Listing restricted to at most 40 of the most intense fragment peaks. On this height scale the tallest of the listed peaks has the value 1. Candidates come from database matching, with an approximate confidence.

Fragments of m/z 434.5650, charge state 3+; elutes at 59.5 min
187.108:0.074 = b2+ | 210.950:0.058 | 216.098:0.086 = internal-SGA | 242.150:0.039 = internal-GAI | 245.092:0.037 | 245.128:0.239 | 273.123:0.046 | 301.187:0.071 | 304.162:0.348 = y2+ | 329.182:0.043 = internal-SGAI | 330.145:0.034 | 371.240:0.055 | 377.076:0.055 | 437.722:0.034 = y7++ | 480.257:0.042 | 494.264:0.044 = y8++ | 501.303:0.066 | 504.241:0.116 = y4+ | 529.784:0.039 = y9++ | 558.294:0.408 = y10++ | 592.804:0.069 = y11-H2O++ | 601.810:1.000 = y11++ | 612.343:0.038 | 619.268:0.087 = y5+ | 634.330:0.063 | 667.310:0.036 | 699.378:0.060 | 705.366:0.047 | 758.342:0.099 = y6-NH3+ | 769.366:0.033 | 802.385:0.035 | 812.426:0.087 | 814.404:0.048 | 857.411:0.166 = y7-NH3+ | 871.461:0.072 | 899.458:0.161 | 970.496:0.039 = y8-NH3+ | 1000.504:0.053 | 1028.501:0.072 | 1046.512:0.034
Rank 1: VSGAIVRDAEER (0.99)
Monoisotopic mass: 1300.6735 Da; Error: -0.3 ppm; Share of listed intensity explained: 64%; Neutral mass: 1300.673 Da

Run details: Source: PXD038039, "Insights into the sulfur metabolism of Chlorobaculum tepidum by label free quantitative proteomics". Taxon: Chlorobaculum tepidum TLS. Recorded for this sample: material: whole cell lysate; time: 40 hours post incubation. Peptides were generated by digestion with trypsin. Peptides were fragmented with HCD.